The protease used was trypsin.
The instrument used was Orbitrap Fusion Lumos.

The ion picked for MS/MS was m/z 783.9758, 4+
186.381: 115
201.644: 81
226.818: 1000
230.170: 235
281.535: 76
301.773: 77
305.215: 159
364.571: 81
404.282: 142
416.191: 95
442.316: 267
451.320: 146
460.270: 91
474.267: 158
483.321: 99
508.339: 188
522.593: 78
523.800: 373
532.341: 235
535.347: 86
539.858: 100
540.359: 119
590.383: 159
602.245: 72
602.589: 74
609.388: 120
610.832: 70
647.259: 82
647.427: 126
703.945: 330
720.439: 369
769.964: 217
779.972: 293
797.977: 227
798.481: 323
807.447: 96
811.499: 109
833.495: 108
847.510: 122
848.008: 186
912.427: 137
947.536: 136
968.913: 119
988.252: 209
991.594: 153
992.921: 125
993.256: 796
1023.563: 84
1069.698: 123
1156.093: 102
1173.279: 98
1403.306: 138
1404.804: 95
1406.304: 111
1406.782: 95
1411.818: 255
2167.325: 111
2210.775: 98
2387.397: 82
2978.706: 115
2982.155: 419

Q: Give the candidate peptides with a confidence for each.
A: [+304.2071]-VEK[+304.2071]ITLNMGVGEAIADK[+304.2071]K[+304.2071]
Est. probability: 0.99
Next best: none

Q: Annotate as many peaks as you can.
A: 720.439 (y(8)²⁺), 703.945 (b(7)²⁺), 798.481 (y(10)²⁺), 442.316 (y(2)²⁺), 797.977 (b(9)²⁺), 769.964 (y(9)²⁺), 848.008 (b(10)²⁺ M+1), 590.383 (b(5)²⁺), 305.215 (cleaved tag), 451.320 (y(1)), 404.282 (b(1)), 847.510 (b(10)²⁺), 540.359 (b(4)²⁺ M+1), 539.858 (b(4)²⁺), 483.321 (b(3)²⁺), 535.347 (y(4)²⁺)

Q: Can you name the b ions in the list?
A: b1, b3, b4, b5, b7, b9 and b10.

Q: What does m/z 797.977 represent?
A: Peak m/z 797.977 -> b(9)²⁺: the first 9 residues (VEKITLNMG), charge 2+.

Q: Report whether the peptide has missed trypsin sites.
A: It contains 2, located after K3 and K17.